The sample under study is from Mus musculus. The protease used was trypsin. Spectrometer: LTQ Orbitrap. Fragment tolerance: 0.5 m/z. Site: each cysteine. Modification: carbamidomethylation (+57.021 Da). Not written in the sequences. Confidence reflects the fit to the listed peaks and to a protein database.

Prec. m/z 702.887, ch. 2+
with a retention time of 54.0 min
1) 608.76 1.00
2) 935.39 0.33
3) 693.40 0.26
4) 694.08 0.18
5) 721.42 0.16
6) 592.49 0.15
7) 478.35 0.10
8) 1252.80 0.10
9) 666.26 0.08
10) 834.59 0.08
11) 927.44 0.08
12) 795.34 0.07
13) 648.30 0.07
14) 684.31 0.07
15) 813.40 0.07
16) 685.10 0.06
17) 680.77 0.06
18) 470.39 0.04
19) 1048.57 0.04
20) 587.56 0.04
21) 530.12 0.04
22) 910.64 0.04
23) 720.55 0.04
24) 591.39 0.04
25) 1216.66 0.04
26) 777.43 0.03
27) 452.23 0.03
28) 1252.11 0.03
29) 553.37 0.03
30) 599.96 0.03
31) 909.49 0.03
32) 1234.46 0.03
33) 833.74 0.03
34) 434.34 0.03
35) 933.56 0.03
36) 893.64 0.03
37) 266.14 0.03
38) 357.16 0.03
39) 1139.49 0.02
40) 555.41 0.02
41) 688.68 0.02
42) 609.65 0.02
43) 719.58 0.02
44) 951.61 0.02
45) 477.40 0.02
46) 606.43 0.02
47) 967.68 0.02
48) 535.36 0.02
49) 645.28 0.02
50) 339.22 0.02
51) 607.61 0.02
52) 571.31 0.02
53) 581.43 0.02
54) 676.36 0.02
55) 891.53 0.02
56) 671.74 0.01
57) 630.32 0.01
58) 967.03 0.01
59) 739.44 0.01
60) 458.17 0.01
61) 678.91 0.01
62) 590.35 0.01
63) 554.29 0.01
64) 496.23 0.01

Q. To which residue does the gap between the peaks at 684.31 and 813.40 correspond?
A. Gap of 129.09 observed, consistent with residue mass 129.04 for glutamate (E).

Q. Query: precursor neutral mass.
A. It is 1403.759 Da, since (m/z − 1.00728) × 2 gives that value.

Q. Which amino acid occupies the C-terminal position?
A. Lysine (K)

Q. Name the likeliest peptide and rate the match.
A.
#1 STPAITLENPDIK[Label:13C(6)] (confidence 99%)

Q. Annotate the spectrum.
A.
mz,ion
608.76,y11^2+
935.39,y8
693.40,parent-H2O^2+
721.42,y6
592.49,y5
478.35,y4
1252.80,b12
666.26,b7-H2O
834.59,y7
927.44,b9
795.34,b8-H2O
684.31,b7
813.40,b8
470.39,b5
1048.57,y9
1216.66,y11
452.23,b5-H2O
553.37,b6-H2O
909.49,b9-H2O
266.14,y2
357.16,b4
1139.49,b11
554.29,b6-H2O isotope

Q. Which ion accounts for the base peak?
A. You are looking at y11^2+ at m/z 608.76, which corresponds to the last 11 residues (PAITLENPDIK), charge 2+.

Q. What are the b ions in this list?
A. b4, b5, b7, b8, b9, b11 and b12.

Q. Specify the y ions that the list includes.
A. y2, y4, y5, y6, y7, y8, y9 and y11.